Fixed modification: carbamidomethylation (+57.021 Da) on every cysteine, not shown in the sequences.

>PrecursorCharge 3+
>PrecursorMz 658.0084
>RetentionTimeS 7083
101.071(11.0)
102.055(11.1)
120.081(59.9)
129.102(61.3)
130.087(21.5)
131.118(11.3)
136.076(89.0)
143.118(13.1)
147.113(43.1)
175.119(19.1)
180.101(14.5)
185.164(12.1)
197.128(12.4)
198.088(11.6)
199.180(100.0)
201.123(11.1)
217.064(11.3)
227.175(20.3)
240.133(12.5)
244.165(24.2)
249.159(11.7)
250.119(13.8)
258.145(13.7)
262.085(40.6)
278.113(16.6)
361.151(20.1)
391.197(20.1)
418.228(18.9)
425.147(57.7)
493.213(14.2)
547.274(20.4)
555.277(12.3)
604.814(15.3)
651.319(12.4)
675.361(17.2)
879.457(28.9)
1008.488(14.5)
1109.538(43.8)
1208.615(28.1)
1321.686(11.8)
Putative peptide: LIM(ox)NYLVTEGFKEAAEK (confidence 0.99)
Molecular formula: C89H142N20O28S; Calculated monoisotopic mass: 1971.0023 Da; Precursor mass error: +0.5 ppm; Share of listed intensity explained: 80%; Bond coverage: 10 of 16; Protein: Glucose-induced degradation protein 8 homolog (GID8, Q9NWU2); Organism: Homo sapiens; Residues whose order the peaks leave open: M3-Y5, G10-F11, A14-E16
Peak labels: 147.113: y1 | 418.228: y4 | 547.274: y5 | 675.361: y6 | 879.457: y8 | 1008.488: y9 | 1109.538: y10 | 555.277: y10++ | 1208.615: y11 | 604.814: y11++ | 1321.686: y12 | 227.175: b2 | 651.319: b5 | 129.102: y1-H2O | 130.087: y1-NH3 | 258.145: y2-H2O | 199.180: a2 | 201.123: VT internal | 250.119: NY-CO internal | 262.085: M(ox)N internal | 278.113: NY internal | 391.197: NYL internal | 425.147: M(ox)NY internal | 102.055: imm. E | 120.081: imm. F | 136.076: imm. Y

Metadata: Sample species: Homo sapiens. Recorded for this sample: strain: primary human umbilical vein endothelial cells (HUVEC); material: cells; extract: nuclear protein fraction; treatment: untreated control; method: Q Exactive, data-dependent label-free. The enzyme used for digestion was trypsin. Fragmentation mode: HCD.